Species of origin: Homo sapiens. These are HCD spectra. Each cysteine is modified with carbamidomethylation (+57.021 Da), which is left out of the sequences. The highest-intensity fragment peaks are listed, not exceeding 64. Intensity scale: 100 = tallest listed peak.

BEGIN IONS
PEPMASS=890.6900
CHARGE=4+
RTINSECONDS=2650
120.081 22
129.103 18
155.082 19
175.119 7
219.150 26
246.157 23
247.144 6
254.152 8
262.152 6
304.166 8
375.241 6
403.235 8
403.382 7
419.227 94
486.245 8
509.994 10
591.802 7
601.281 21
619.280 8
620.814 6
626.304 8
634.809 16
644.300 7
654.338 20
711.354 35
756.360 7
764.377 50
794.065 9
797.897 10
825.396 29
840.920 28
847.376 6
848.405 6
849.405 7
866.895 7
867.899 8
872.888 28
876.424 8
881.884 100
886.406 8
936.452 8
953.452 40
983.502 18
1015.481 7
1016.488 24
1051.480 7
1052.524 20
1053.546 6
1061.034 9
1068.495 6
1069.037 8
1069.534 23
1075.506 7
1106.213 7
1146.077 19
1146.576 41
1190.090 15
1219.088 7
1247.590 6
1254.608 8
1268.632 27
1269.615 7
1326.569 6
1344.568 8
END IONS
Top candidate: PVQEDKGEQLSPGGLLCGVGVEGEAVQNGPASHSR as its M+1 isotope [weak] or PVQEDKGEQ[+0.9840]LSPGGLLCGVGVEGEAVQNGPASHSR [very weak] or PVQ[+0.9840]EDKGEQLSPGGLLCGVGVEGEAVQNGPASHSR [very weak]
Protein match: Raftlin (RFTN1, Q14699)
Taxon: Homo sapiens
Neutral mass: 3558.731 Da (M+1 peak)
Assigned peaks (top candidate):
175.119 → y1
262.152 → y2
486.245 → y4
654.338 → y6
711.354 → y7
797.897 → y16++
825.396 → y8
953.452 → y9
1052.524 → y10
1061.034 → b21++
1069.037 → y21++
1069.534 → y21++ 13C